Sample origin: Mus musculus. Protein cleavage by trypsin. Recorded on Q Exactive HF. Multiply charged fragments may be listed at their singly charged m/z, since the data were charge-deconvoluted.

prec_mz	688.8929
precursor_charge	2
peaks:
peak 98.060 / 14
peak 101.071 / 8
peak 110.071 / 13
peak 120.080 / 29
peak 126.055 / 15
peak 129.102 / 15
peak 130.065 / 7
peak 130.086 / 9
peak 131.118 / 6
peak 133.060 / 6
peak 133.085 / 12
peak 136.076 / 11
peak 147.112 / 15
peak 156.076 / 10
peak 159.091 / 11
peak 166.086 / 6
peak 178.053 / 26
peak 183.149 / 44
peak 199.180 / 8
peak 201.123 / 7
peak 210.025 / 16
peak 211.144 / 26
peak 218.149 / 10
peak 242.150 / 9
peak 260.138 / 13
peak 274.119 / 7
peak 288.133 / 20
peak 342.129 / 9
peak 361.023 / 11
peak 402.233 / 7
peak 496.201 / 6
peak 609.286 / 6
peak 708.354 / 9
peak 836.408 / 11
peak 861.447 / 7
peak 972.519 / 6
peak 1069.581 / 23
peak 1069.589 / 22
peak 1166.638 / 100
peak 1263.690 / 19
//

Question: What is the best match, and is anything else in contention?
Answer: LPPPGEDLVQLAK (0.99)

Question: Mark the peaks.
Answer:
imm. Q	101.071
y1-H2O	129.102
y1-NH3	130.086
y1	147.112
a2	183.149
y2-NH3	201.123
b2	211.144
y2	218.149
int. QL	242.150
int. PPGED	496.201
int. PPGEDL	609.286
y10	1069.589
y11	1166.638
y12	1263.690

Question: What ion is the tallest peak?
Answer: Assignment for m/z 1166.638: y11, i.e. the last 11 residues (PPGEDLVQLAK), charge 1+.